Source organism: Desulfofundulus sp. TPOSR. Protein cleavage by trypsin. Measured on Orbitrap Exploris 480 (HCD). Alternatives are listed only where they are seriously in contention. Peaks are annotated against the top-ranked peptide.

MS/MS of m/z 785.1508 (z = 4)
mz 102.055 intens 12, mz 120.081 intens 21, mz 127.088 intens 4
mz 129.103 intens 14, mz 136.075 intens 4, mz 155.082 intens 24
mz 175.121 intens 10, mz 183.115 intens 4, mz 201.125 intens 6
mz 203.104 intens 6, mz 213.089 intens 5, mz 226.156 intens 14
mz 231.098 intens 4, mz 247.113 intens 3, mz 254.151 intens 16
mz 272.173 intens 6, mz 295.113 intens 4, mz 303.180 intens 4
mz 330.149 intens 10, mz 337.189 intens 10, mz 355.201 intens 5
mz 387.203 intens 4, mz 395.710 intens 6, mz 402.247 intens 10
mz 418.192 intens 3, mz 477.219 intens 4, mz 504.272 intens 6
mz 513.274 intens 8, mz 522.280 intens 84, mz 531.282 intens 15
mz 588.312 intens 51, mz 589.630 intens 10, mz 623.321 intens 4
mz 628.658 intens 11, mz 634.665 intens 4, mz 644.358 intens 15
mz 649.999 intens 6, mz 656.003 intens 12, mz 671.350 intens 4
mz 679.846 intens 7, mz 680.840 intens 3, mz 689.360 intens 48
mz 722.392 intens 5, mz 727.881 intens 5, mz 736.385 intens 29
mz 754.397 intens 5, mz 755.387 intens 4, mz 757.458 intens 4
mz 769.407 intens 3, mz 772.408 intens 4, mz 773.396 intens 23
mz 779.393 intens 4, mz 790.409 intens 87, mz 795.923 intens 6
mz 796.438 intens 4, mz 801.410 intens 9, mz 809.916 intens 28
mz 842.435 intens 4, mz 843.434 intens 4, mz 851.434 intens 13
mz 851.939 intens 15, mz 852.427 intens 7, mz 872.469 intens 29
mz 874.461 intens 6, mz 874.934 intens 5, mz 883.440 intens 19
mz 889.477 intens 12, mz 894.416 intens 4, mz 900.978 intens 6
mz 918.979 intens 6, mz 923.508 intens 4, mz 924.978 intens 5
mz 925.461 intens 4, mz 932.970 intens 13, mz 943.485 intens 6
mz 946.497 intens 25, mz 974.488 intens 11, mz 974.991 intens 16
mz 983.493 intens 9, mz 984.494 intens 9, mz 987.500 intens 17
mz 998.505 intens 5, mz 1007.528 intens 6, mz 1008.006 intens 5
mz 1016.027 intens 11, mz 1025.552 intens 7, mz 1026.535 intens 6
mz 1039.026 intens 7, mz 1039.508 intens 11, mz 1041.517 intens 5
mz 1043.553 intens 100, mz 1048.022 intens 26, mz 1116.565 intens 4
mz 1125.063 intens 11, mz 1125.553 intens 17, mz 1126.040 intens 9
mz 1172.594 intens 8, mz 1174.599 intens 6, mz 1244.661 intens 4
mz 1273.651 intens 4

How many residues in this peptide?
The peptide has 27 residues.

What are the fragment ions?
y1 +R at 175.121 | y2 +Q at 303.180 | y3 +V at 402.247 | y4 +E at 531.282 | y5 +G at 588.312 | y6 +T at 689.360 | y7 +T at 790.409 | y7++ at 395.710 | y8 +V at 889.477 | y9 +G at 946.497 | y10 +P at 1043.553 | y10++ at 522.280 | y11 +E at 1172.594 | y12 +T at 1273.651 | b11++ at 679.846 | b12++ +L at 736.385 | b13++ +F at 809.916 | b14++ +M[Oxidation] at 883.440 | b15++ +V at 932.970 | b16++ +T at 983.493 | b16+++ at 656.003 | b17++ +E at 1048.022 | b19++ +PG at 1125.063 | b20++ +V at 1174.599 | y4-H2O at 513.274 | y6-H2O at 671.350 | y7-H2O at 772.408 | y10-H2O at 1025.552 | y10-NH3 at 1026.535 | b12-NH3++ at 727.881 | b13-NH3++ at 801.410 | b14-NH3++ at 874.934 | b16-H2O++ at 974.488 | b16-NH3++ at 974.991 | b17-H2O++ at 1039.026 | b17-NH3++ at 1039.508 | PG-CO internal at 127.088 | PG internal at 155.082 | VT-H2O internal at 183.115 | VT internal at 201.125 | TT internal at 203.104 | TE-H2O internal at 213.089 | TE internal at 231.098 | M[Oxidation]V internal at 247.113 | PGV internal at 254.151 | FM[Oxidation] internal at 295.113 | PGVT internal at 355.201 | Imm-E at 102.055 | Imm-F at 120.081

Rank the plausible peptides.
M[Oxidation]NKILEVDRENLFM[Oxidation]VTEPGVTTGEVQR, almost certain

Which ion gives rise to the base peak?
The ion y10 gives the peak at m/z 1043.553; it corresponds to the last 10 residues (PGVTTGEVQR), charge 1+.

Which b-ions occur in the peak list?
b11, b12, b13, b14, b15, b16, b17, b19 and b20.

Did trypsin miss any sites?
Yes, 2: after K3 and R9.

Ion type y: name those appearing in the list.
y1, y2, y3, y4, y5, y6, y7, y8, y9, y10, y11 and y12.